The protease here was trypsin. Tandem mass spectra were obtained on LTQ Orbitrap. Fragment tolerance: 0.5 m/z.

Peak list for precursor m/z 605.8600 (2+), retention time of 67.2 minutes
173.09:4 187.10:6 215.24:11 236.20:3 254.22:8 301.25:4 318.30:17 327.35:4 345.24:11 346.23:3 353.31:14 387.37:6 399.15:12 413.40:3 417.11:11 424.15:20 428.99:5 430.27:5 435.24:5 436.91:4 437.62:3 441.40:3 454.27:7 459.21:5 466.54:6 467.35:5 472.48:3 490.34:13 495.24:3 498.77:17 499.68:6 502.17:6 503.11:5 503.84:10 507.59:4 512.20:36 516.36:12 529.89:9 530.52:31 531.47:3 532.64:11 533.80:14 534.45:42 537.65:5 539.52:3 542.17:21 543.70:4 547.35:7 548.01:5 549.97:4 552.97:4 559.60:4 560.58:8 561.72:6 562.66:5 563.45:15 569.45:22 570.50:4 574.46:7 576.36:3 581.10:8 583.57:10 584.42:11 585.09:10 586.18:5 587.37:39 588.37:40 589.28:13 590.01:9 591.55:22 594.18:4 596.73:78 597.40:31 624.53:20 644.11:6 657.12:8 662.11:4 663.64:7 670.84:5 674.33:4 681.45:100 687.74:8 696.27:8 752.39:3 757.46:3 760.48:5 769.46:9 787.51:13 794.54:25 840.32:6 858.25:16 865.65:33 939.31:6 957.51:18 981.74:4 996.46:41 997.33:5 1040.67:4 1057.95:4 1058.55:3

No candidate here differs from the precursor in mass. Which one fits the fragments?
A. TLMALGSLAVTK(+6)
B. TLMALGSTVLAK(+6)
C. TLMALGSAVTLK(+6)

Which one? A, TLMALGSLAVTK(+6). The number of matched b and y ions is 20 for A, 14 for B and 15 for C.

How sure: secure, 99%
Peaks accounted for: 187.10 (a2), 215.24 (b2), 236.20 (y2-H2O), 254.22 (y2), 318.30 (a3), 353.31 (y3), 399.15 (b4-H2O), 417.11 (b4), 424.15 (y4), 498.77 (y10++), 512.20 (b5-H2O), 530.52 (b5), 531.47 (b5 isotope), 569.45 (b6-H2O), 570.50 (b6-H2O isotope), 587.37 (b6), 596.73 (p-H2O++), 624.53 (y6), 674.33 (b7), 681.45 (y7), 769.46 (b8-H2O), 787.51 (b8), 794.54 (y8), 865.65 (y9), 957.51 (b10), 996.46 (y10), 997.33 (y10 isotope), 1040.67 (b11-H2O), 1058.55 (b11)